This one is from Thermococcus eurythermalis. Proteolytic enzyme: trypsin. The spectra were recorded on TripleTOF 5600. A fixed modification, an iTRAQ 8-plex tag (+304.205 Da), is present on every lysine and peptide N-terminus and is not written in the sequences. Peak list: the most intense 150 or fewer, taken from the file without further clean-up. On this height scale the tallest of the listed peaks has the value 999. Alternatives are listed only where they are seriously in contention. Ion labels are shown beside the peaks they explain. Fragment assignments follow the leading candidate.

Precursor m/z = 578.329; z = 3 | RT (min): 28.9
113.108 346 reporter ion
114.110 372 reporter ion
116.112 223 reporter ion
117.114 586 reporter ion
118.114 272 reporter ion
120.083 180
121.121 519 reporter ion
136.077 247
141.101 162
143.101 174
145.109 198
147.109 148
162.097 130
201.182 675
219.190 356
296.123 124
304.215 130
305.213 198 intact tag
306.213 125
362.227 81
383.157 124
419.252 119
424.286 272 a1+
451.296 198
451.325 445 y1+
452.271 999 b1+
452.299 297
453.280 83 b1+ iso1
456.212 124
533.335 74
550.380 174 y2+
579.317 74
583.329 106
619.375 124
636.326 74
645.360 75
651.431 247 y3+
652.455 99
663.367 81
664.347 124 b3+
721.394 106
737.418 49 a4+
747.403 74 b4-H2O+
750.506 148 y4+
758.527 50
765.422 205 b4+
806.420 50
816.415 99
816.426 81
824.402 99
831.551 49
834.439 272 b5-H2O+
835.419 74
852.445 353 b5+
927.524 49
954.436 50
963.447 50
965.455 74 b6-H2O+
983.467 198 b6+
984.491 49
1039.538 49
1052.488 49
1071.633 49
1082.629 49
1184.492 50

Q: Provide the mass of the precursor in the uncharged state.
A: 1731.965 Da, which is the difference m/z − 1.00728 multiplied by 3.

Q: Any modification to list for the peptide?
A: No.

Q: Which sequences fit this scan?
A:
* FPDTSMVTVK (99%)